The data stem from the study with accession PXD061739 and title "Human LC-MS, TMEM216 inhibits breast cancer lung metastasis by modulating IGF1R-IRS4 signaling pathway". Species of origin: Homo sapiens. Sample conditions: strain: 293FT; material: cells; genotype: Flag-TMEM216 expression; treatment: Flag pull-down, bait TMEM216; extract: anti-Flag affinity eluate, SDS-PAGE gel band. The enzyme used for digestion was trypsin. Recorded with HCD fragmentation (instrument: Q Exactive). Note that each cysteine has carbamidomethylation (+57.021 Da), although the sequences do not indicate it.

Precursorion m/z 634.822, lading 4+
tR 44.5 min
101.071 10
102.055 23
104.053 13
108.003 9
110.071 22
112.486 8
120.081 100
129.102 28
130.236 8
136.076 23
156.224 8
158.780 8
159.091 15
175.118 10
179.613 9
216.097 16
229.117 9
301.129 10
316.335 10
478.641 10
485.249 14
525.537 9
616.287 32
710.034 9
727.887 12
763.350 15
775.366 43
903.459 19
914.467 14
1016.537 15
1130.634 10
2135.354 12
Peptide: HYIAMFESSQNVLLKPTESWR (confidence 90%)
Elemental formula: C115H174N30O33S; Cleavages seen: 8 of 20; Protein's organism: Homo sapiens
Ions assigned:
- 101.07: immonium Q
- 102.06: immonium E
- 104.05: immonium M
- 110.07: immonium H
- 120.08: immonium F
- 136.08: immonium Y
- 159.09: immonium W
- 175.12: y1
- 216.10: int SQ
- 301.13: b2
- 485.25: b4
- 616.29: b5
- 763.35: b6
- 775.37: y6
- 903.46: y7
- 1016.54: y8